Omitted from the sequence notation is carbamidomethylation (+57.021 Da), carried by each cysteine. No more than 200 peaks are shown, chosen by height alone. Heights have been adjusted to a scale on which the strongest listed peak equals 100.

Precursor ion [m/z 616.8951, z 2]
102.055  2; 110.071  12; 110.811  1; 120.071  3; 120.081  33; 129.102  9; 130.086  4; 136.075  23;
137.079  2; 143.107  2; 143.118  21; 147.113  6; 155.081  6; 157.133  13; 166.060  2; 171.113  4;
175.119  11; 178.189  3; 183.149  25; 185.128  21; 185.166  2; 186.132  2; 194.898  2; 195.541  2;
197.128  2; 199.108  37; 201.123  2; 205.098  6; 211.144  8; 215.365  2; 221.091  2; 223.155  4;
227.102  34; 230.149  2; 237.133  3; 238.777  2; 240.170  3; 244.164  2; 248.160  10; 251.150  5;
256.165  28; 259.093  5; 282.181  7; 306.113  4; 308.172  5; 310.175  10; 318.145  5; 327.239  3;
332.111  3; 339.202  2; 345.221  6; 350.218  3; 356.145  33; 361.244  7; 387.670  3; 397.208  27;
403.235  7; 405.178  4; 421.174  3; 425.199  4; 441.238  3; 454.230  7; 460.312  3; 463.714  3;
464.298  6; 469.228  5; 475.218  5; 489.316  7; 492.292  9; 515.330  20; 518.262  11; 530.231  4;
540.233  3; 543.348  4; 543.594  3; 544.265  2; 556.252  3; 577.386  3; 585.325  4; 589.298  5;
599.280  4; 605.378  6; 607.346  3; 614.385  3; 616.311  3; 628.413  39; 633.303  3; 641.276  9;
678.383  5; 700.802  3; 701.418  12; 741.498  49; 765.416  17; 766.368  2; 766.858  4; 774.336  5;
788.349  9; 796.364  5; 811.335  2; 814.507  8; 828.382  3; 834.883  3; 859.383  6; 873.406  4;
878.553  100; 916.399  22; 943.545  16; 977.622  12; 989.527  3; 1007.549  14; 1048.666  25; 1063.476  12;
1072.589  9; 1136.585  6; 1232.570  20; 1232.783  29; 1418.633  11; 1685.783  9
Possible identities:
#1 ALAVHLLGLGLR	99%
PTMs: none
Theoretical neutral mass: 1231.7765 Da
Matched intensity: 36%
Bonds covered: 8 of 11
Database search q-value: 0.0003
Residues whose order the peaks leave open: A1-L2, G8-L9, G10-L11
Explained peaks:
- Imm-H, 110.071
- a2, 157.133
- y1, 175.119
- b2, 185.128
- b2 isotope, 186.132
- b3, 256.165
- int(AVH), 308.172
- y3, 345.221
- int(VHL), 350.218
- a5, 464.298
- y9^2, 489.316
- b5, 492.292
- y5, 515.330
- b6, 605.378
- y6, 628.413
- y7, 741.498
- y8, 878.553
- y9, 977.622
- y10, 1048.666
- precursor, 1232.783

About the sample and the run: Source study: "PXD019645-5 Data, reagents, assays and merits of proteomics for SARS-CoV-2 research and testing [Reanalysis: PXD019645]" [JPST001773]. Protease used: trypsin. MS/MS acquired on Orbitrap Fusion Lumos.